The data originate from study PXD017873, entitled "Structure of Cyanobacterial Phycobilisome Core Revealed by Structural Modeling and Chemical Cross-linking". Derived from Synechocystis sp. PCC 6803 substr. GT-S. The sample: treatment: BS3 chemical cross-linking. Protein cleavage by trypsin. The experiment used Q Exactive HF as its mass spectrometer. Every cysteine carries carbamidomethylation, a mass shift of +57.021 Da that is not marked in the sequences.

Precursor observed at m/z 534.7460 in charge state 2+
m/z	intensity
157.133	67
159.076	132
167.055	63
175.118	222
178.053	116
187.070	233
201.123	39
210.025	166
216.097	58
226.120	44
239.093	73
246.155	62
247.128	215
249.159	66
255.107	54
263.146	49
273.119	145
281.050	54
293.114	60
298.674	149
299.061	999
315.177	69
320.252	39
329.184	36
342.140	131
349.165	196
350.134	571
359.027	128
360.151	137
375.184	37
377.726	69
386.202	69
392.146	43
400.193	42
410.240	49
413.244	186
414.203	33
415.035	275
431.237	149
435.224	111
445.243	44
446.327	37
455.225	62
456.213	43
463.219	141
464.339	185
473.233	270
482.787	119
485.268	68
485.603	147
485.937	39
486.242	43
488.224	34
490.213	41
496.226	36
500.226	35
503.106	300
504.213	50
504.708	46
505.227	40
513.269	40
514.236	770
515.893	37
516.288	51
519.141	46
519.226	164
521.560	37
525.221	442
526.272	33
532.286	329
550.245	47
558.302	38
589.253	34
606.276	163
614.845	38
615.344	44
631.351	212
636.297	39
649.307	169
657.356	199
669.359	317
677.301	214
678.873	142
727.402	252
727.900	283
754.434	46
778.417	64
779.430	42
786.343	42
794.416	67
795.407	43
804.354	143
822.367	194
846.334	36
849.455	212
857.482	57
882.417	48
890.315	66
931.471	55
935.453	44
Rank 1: GEYLSGSQLD (confidence 99%)
Elemental formula: C45H69N11O19 | Explained intensity: 17% | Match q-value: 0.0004 | Taxon: Synechocystis sp. | Termini: one end was not made by the enzyme
Peaks accounted for:
* 159.08 = a2
* 187.07 = b2
* 247.13 = y2
* 350.13 = b3
* 375.18 = y3
* 435.22 = a4
* 463.22 = b4
* 550.25 = b5
* 589.25 = b6-H2O
* 606.28 = y6
* 804.35 = b8-H2O
* 822.37 = b8
* 882.42 = y8
* 935.45 = b9